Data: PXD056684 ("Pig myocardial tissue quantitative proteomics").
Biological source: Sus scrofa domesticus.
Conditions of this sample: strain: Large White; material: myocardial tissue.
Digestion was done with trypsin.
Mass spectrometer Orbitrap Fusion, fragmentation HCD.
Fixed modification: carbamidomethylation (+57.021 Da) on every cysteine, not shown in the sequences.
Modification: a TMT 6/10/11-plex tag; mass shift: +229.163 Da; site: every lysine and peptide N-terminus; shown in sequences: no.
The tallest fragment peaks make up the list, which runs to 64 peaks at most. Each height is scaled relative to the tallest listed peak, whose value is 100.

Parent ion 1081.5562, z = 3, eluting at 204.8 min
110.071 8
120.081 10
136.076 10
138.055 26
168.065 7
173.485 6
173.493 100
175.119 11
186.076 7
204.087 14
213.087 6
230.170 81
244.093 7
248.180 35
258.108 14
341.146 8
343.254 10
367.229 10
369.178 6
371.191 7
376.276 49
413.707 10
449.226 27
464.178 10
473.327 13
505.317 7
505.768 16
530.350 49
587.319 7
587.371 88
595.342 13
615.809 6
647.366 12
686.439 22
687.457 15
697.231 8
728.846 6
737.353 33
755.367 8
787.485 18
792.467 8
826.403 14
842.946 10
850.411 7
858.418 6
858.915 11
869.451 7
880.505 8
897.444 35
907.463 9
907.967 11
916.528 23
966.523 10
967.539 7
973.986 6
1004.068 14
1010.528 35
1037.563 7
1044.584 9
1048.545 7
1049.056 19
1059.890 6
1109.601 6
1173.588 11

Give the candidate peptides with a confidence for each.
HIDCAAIYGNELEIGEALQETVGPGK
P(correct): 90%
Also possible: nothing close

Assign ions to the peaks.
110.071 imm H | 136.076 imm Y | 230.170 tag ion | 244.093 int. NE | 258.108 int. QE | 367.229 b1 | 371.191 int. LQE | 376.276 y1 | 413.707 b5 2+ | 449.226 b6 2+ | 464.178 int. YGNE | 505.768 b7 2+ | 530.350 y3 | 587.371 y4 | 595.342 b3 | 615.809 b9 2+ | 686.439 y5 | 728.846 b11-NH3 2+ | 737.353 b11 2+ | 755.367 b4 | 787.485 y6 | 826.403 b5 | 858.418 b13 2+ | 858.915 b13 2+ iso1 | 869.451 a6 | 897.444 b6 | 916.528 y7 | 1010.528 b7 | 1044.584 y8 | 1173.588 b8

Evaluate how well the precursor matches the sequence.
Computed m/z 1081.5638, giving -7.0 ppm error.

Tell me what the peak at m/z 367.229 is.
Ion: b1. m/z: 367.229. Corresponds to the first residue (H), charge 1+.